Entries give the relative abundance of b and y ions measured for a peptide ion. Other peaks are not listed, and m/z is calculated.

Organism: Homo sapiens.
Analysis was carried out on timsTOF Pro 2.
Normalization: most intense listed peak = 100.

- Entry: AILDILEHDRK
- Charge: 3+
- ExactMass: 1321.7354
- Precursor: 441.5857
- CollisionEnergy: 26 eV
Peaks
• 513.272 — 100 "y8 2+"
• 555.300 — 56 "y4"
• 569.814 — 84 "y9 2+"
• 684.342 — 31 "y5"
• 797.426 — 39 "y6"

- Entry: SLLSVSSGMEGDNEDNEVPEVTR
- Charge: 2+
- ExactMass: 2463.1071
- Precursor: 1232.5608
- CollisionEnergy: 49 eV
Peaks
• 276.167 — 20 "y2"
• 314.207 — 27 "b3"
• 375.235 — 18 "y3"
• 401.239 — 18 "b4"
• 500.308 — 41 "b5"
• 587.340 — 25 "b6"
• 601.330 — 100 "y5"
• 674.372 — 28 "b7"
• 700.399 — 20 "y6"
• 731.393 — 16 "b8"
• 829.441 — 11 "y7"
• 862.434 — 20 "b9"
• 943.484 — 19 "y8"
• 991.477 — 20 "b10"
• 1048.498 — 22 "b11"
• 1058.511 — 8 "y9"
• 1163.525 — 17 "b12"
• 1187.554 — 14 "y10"
• 1301.597 — 20 "y11"
• 1473.645 — 14 "y13"
• 1602.688 — 6 "y14"

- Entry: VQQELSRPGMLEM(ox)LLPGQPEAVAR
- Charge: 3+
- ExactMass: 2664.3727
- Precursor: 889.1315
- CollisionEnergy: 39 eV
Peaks
• 416.262 — 42 "y4"
• 462.749 — 58 "y9 2+"
• 519.291 — 37 "y10 2+"
• 598.320 — 26 "b5"
• 642.357 — 27 "y6"
• 649.350 — 49 "y12 2+"
• 684.851 — 31 "b12 2+"
• 758.368 — 36 "b13 2+"
• 814.910 — 33 "b14 2+"
• 827.437 — 19 "y8"
• 841.453 — 33 "b7"
• 871.452 — 28 "b15 2+"
• 924.490 — 100 "y9"
• 991.022 — 27 "y18 2+"
• 1034.537 — 31 "y19 2+"
• 1037.574 — 34 "y10"
• 1126.567 — 24 "b10"
• 1150.658 — 20 "y11"
• 1155.601 — 37 "y21 2+"
• 1161.085 — 27 "b21 2+"
• 1219.630 — 32 "y22 2+"

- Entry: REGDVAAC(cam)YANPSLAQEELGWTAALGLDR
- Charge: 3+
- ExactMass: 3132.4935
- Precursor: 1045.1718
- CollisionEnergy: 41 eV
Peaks
• 290.146 — 22 "y2"
• 403.230 — 31 "y3"
• 460.251 — 69 "y4"
• 511.722 — 32 "b9 2+"
• 547.240 — 100 "b10 2+"
• 573.336 — 32 "y5"
• 604.262 — 31 "b11 2+"
• 628.305 — 23 "b6"
• 644.373 — 27 "y6"
• 651.346 — 24 "y12 2+"
• 652.788 — 23 "b12 2+"
• 696.304 — 40 "b13 2+"
• 699.342 — 52 "b7"
• 715.410 — 26 "y7"
• 752.846 — 36 "b14 2+"
• 788.365 — 31 "b15 2+"
• 816.457 — 43 "y8"
• 852.394 — 15 "b16 2+"
• 859.373 — 20 "b8"
• 871.957 — 21 "y16 2+"
• 916.915 — 27 "b17 2+"
• 964.000 — 17 "y18 2+"
• 981.437 — 59 "b18 2+"
• 1002.537 — 32 "y9"
• 1021.021 — 33 "y19 2+"
• 1022.436 — 21 "b9"
• 1037.979 — 26 "b19 2+"
• 1056.540 — 6 "y20 2+"
• 1059.558 — 41 "y10"
• 1066.489 — 32 "b20 2+"
• 1093.473 — 3 "b10"
• 1138.071 — 34 "y21 2+"
• 1159.529 — 24 "b21 2+"
• 1172.642 — 20 "y11"
• 1207.516 — 28 "b11"
• 1210.053 — 30 "b22 2+"
• 1245.571 — 19 "b23 2+"
• 1281.090 — 20 "b24 2+"
• 1301.685 — 6 "y12"
• 1337.632 — 21 "b25 2+"
• 1338.658 — 40 "y25 2+"
• 1366.143 — 20 "b26 2+"
• 1391.601 — 16 "b13"
• 1424.682 — 13 "y27 2+"
• 1504.685 — 13 "b14"
• 1558.786 — 11 "y14"
• 1629.823 — 11 "y15"

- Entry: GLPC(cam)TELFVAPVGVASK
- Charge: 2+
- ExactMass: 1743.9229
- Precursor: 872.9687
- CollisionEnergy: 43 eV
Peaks
• 234.145 — 13 "y2"
• 305.182 — 16 "y3"
• 404.250 — 10 "y4"
• 428.196 — 14 "b4"
• 461.272 — 10 "y5"
• 529.244 — 13 "b5"
• 560.340 — 10 "y6"
• 657.393 — 28 "y7"
• 658.286 — 8 "b6"
• 728.430 — 100 "y8"
• 771.371 — 21 "b7"
• 827.499 — 37 "y9"
• 918.439 — 38 "b8"
• 974.567 — 48 "y10"
• 1017.507 — 23 "b9"
• 1087.651 — 50 "y11"
• 1088.545 — 5 "b10"
• 1216.694 — 7 "y12"
• 1284.666 — 10 "b12"
• 1317.741 — 11 "y13"
• 1341.687 — 10 "b13"
• 1574.825 — 8 "y15"

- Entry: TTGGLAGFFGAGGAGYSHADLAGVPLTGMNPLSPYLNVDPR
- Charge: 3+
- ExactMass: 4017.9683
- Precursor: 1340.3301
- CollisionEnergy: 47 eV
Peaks
• 272.172 — 93 "y2"
• 430.230 — 28 "b5"
• 600.310 — 59 "y5"
• 635.843 — 56 "y11 2+"
• 942.488 — 43 "y17 2+"
• 990.466 — 100 "b22 2+"
• 1018.977 — 50 "b23 2+"
• 1060.542 — 39 "y9"
• 1068.511 — 34 "b24 2+"
• 1165.564 — 22 "b14"
• 1173.579 — 44 "b26 2+"
• 1252.614 — 42 "b28 2+"
• 1270.679 — 23 "y11"
• 1318.134 — 41 "b29 2+"
• 1399.203 — 58 "y26 2+"
• 1523.740 — 48 "b33 2+"